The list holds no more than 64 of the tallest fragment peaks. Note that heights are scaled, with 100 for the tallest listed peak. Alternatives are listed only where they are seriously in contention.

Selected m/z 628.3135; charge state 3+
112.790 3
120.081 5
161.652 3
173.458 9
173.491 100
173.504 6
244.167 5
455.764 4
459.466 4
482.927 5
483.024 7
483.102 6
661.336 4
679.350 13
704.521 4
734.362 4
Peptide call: LIQFC[Carboxymethyl]AIDELGTNYPK 60%
Observed mass: 1881.919 Da
Fragment annotation: 120.081 is imm(F) | 244.167 is y2 | 661.336 is y6-H2O | 679.350 is y6 | 734.362 is b6

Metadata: The sample comes from Homo sapiens. Digestion enzyme: trypsin. Measurements were performed with Orbitrap Fusion as the instrument.